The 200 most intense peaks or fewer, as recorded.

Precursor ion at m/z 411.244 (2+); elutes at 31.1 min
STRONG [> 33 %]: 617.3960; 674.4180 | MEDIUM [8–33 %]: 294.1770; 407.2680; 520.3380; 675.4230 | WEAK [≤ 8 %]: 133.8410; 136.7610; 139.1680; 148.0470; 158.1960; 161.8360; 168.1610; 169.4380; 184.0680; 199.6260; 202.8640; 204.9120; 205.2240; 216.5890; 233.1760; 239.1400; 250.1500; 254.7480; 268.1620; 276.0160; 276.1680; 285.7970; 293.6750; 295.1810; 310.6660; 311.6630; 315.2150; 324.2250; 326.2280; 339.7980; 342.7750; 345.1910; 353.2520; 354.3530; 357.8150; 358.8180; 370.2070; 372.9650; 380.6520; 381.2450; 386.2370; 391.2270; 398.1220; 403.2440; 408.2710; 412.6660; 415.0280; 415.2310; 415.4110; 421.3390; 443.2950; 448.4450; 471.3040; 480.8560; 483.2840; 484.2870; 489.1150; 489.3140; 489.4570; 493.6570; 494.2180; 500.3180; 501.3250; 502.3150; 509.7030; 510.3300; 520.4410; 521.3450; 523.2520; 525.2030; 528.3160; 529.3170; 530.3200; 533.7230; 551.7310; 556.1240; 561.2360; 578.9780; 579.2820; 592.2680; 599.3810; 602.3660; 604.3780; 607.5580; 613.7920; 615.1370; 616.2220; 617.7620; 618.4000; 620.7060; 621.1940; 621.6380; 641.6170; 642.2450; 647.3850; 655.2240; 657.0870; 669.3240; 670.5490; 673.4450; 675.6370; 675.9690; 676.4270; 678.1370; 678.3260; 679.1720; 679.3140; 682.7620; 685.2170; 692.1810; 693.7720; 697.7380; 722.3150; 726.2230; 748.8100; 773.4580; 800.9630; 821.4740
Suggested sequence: FGPILFK
Confidence: 90%
Monoisotopic mass: 820.4847 Da | Intensity explained: 73% | Bond coverage: 5 of 6 | Protein: Mitochondrial phosphate carrier protein (PDIGIT_LOCUS9679, A0A9W4XT27) | Position in protein: 192-198 | Precursor neutral mass: 820.473 Da | Specificity: one end was not made by the enzyme
Fragment ions:
674.4180 → y6
617.3960 → y5
675.4230 → y6 iso1
520.3380 → y4
407.2680 → y3
294.1770 → y2
618.4000 → y5 iso1
521.3450 → y4 iso1
500.3180 → a5
528.3160 → b5
268.1620 → GPI internal
381.2450 → GPIL internal
276.1680 → y2-H2O
529.3170 → b5 iso1
324.2250 → PIL internal
676.4270 → y6 iso2
530.3200 → b5 iso2
415.2310 → b4
295.1810 → y2 iso1

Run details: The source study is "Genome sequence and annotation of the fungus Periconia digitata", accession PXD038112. organism=Periconia digitata. Sample conditions: strain: Y3 (CNCM I-4278); material: mycelium. The sample was digested using trypsin. The data come from timsTOF Pro.